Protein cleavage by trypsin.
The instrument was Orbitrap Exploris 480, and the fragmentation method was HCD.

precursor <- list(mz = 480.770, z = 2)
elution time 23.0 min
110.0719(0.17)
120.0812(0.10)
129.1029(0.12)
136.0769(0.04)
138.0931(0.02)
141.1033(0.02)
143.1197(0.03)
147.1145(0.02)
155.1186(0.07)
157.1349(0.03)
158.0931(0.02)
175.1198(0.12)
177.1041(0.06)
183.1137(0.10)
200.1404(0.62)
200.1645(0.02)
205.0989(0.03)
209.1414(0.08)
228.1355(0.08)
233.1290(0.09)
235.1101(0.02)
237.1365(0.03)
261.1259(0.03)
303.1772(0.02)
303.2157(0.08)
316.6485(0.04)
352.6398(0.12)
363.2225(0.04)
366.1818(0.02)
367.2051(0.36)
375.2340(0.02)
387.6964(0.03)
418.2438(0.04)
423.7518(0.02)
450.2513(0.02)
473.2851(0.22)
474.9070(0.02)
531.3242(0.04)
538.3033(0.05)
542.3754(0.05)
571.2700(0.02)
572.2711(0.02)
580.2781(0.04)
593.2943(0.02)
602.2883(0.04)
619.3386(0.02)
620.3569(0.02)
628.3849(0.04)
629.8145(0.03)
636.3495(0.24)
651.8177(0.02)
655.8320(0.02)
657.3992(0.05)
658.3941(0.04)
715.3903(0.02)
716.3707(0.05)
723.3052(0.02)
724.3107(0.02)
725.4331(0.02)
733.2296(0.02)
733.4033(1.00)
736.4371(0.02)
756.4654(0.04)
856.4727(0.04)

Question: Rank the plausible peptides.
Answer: NLPYGLQR (confident, 99%)

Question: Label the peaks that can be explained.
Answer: y1 175.1198, y2 303.1772, y4 473.2851, y5 636.3495, y6 733.4033, y6++ 367.2051, y7++ 423.7518, b2 228.1355, y1-NH3 158.0931, y6-NH3 716.3707, a2 200.1404, internal PY-CO 233.1290, internal PY 261.1259, imm. Y 136.0769

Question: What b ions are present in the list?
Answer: b2.

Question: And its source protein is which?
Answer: ABC transporter ATP-binding protein (C3Y92_19650, A0A4V0YRC6, Solidesulfovibrio carbinolicus), residues 151 to 158.